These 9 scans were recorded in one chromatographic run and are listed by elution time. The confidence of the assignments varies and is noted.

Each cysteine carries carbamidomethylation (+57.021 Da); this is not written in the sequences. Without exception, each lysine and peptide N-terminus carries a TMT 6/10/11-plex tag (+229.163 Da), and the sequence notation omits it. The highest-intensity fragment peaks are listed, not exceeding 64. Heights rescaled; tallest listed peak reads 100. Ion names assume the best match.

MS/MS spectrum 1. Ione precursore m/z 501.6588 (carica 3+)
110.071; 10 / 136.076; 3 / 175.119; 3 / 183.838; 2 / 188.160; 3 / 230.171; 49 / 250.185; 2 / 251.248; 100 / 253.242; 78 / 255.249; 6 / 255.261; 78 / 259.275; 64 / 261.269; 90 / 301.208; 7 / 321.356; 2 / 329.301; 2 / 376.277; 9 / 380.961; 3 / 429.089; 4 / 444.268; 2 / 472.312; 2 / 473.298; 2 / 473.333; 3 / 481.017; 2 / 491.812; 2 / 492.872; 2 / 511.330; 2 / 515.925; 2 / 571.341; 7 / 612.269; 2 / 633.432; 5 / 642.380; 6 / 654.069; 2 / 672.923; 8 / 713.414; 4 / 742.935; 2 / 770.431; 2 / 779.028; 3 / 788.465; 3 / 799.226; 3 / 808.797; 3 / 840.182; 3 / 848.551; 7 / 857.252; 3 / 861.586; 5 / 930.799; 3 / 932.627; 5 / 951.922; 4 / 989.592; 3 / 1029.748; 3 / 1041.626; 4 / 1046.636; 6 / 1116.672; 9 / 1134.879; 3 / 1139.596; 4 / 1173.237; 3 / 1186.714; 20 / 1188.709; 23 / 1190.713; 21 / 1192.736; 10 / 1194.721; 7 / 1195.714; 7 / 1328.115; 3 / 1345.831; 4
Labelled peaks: 376.277 y1 +K, 861.586 y4 +AGK, 932.627 y5 +A, 301.208 b1 +A, 571.341 b5, 642.380 b6 +A, 713.414 b7 +A, 770.431 b8 +G, 230.171 intact tag
Peptide: AGAAAAAGKK (likely)

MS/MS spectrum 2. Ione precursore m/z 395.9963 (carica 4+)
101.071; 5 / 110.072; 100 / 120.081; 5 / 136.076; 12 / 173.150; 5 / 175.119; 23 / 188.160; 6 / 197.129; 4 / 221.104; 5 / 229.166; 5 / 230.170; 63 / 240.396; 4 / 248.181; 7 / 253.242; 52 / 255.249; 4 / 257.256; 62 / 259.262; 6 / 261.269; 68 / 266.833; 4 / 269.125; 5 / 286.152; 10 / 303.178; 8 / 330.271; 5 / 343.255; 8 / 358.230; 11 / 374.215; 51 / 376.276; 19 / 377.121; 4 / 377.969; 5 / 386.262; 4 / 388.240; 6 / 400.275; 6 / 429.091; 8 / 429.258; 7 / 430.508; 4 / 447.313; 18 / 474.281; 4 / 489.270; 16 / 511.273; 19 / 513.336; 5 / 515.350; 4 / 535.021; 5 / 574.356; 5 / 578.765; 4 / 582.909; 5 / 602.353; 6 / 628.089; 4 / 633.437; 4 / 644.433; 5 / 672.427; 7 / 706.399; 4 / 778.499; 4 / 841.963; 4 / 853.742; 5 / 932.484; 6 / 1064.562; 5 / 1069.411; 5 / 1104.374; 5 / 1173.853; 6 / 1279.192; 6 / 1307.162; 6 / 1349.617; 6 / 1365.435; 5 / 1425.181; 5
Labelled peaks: 175.119 y1 +R, 303.178 y2 +Q, 374.215 y3 +A, 511.273 y4 +H, 343.255 b1 +L, 286.152 y2-NH3, 101.071 immonium Q, 110.072 immonium H, 230.170 intact tag
Peptide: LKELQHAQR (likely)

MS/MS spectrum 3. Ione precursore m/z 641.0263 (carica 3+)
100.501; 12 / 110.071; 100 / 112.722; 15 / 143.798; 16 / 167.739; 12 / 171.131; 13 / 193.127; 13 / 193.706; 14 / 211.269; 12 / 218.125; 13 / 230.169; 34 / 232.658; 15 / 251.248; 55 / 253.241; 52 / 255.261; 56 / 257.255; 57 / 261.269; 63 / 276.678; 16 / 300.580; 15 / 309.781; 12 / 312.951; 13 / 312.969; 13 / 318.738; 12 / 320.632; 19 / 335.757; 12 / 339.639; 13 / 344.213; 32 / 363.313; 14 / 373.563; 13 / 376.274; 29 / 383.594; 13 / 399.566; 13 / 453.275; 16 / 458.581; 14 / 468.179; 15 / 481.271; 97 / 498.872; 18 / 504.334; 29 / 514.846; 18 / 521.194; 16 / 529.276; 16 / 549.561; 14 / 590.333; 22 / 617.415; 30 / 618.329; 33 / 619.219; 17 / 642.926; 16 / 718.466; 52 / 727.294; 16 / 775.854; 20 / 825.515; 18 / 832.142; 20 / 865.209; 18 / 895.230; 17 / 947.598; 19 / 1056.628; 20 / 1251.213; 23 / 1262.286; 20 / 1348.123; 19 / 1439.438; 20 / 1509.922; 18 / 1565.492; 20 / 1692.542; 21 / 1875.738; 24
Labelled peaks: 376.274 y1 +K, 504.334 y2 +Q, 617.415 y3 +L, 718.466 y4 +T, 344.213 b1 +N, 481.271 b2 +H, 618.329 b3 +H, 453.275 a2, 590.333 a3, 110.071 immonium H, 230.169 intact tag
Peptide: NHHLGNSDVTLQK (very likely)
Explained intensity: 31%; Bonds covered: 7 of 12; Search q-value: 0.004

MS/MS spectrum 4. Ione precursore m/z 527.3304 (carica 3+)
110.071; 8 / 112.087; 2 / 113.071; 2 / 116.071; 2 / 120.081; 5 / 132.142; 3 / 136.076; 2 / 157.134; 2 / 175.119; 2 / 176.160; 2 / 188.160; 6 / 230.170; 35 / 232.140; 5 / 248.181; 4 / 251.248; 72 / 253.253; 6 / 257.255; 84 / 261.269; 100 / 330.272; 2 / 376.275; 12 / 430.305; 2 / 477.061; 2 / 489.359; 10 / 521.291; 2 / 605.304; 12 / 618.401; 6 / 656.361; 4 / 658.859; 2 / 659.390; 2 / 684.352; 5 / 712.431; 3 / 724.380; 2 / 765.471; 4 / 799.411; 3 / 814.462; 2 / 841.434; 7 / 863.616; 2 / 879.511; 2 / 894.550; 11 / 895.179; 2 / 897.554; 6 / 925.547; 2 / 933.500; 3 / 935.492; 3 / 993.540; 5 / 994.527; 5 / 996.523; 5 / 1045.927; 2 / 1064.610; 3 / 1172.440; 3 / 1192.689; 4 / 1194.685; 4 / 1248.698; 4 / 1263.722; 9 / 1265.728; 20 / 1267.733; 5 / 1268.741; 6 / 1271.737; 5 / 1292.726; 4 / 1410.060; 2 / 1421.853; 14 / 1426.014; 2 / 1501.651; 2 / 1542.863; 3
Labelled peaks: 376.275 y1 +K, 489.359 y2 +L, 618.401 y3 +E, 765.471 y4 +F, 879.511 y5 +N, 120.081 immonium F, 230.170 intact tag
Peptide: KNNFELK (very likely)
Explained intensity: 13%; Bonds covered: 5 of 6; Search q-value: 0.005

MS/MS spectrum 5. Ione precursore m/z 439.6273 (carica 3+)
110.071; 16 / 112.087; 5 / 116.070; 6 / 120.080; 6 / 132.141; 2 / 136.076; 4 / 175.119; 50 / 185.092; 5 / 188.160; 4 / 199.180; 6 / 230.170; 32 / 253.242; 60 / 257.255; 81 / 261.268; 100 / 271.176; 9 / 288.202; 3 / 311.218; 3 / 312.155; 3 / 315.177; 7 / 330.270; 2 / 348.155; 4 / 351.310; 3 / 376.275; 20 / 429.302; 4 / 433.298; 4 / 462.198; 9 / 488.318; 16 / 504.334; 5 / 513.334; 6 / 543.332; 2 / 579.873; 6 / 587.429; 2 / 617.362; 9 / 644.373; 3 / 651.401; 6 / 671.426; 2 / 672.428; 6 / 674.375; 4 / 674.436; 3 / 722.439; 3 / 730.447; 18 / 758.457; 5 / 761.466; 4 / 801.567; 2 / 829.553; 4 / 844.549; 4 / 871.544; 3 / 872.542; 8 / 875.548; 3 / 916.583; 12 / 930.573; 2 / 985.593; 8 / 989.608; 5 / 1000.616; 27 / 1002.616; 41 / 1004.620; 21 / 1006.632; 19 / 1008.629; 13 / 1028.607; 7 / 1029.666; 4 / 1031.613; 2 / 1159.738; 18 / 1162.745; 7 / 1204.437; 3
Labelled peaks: 175.119 y1 +R, 288.202 y2 +L, 488.318 y4 +SL, 617.362 y5 +E, 730.447 y6 +I, 587.429 b1 +K, 829.553 b3 +IE, 916.583 b4 +S, 1029.666 b5 +L, 271.176 y2-NH3, 801.567 a3, 112.087 immonium R-NH3, 230.170 intact tag
Peptide: KIESLLR (very likely); else KIESILR (long shot)
Explained intensity: 22%; Bonds covered: 6 of 6

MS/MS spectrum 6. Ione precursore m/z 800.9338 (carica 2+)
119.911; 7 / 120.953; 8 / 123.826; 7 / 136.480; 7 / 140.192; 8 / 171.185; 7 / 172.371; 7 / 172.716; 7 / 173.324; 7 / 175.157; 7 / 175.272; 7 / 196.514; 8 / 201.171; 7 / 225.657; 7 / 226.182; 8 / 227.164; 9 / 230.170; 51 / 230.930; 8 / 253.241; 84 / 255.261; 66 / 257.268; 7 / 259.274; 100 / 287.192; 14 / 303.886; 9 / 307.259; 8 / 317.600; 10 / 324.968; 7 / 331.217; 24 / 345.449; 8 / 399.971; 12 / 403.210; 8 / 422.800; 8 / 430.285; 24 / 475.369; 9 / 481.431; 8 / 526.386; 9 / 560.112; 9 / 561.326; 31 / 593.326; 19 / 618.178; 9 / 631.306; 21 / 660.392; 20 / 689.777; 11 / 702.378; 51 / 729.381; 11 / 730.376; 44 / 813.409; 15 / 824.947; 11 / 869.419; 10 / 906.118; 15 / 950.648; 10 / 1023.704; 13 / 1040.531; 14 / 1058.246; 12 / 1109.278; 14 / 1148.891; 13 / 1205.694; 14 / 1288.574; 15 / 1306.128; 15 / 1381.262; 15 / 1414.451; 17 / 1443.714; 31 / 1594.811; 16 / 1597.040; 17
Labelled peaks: 593.326 y3 +CGK, 813.409 y5 +GY, 1040.531 y7 +VQ, 331.217 b1 +T, 430.285 b2 +V, 561.326 b3 +M, 660.392 b4 +V, 230.170 intact tag
Peptide: TVMVQGYCGK (likely)

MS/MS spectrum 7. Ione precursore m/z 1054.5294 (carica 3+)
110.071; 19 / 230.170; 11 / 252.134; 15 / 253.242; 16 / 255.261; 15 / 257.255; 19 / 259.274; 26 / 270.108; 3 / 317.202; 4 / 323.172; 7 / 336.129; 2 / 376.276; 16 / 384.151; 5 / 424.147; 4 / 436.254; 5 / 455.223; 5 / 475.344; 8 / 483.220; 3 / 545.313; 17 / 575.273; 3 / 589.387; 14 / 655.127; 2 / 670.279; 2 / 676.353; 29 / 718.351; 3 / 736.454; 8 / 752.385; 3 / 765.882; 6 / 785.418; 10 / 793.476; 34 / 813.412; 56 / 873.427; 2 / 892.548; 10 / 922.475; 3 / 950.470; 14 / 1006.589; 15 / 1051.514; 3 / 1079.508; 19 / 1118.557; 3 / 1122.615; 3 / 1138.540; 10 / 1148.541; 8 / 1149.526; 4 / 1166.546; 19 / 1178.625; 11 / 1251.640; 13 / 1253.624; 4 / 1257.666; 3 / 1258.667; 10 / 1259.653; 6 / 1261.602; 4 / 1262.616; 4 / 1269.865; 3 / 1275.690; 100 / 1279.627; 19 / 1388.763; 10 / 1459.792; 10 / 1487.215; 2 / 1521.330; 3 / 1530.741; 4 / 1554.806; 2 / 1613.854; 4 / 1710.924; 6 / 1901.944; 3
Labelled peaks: nothing assigned
Peptide: no confident match

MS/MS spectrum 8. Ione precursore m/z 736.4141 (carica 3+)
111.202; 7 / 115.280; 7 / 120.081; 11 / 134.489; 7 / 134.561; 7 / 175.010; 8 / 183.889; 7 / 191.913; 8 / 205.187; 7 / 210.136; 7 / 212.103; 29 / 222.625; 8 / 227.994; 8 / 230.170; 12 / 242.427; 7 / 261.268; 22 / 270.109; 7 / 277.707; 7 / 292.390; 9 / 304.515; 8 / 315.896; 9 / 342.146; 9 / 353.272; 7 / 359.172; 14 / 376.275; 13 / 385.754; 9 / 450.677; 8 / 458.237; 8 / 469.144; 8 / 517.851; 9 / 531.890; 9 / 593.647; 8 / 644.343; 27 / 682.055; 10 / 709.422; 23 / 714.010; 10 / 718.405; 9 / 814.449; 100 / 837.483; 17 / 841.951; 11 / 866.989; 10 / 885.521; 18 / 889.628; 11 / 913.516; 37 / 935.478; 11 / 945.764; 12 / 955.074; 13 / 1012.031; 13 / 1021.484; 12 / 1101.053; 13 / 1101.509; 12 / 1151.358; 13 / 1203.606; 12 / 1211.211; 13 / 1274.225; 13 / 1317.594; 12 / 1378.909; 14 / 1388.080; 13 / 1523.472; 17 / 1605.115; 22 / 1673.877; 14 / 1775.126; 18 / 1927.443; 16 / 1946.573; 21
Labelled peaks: nothing assigned
Peptide: no peptide assigned

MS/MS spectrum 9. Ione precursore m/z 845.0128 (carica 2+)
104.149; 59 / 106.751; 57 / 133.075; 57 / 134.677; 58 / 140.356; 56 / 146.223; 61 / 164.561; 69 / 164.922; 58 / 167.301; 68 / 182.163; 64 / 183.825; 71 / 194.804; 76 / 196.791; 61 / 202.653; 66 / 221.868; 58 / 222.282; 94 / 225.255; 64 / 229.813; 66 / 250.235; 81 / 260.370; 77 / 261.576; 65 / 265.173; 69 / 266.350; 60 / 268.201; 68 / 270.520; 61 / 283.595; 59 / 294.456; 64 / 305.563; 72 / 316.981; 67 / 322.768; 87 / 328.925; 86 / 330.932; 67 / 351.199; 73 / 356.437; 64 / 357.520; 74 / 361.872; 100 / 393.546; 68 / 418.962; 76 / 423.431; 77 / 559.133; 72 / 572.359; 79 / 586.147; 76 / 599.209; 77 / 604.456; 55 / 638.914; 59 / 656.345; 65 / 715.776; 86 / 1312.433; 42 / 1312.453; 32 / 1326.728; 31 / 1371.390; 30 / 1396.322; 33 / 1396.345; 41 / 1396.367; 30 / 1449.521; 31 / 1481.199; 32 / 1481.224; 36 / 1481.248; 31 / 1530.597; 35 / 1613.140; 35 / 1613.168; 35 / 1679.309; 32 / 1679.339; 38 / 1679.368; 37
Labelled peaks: nothing assigned
Peptide: unidentified

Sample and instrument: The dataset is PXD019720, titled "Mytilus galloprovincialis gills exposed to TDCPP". Organism of origin: Mytilus galloprovincialis. Conditions of this sample: run type: fraction series; material: gills; mixed conditions: control, solvent control (acetone) and TDCPP 10 µg/L at 7 and 28 days; extract: high pH reversed-phase peptide fraction; fraction: fraction 7. The peptides result from digestion with trypsin. Measured on LTQ Orbitrap Elite.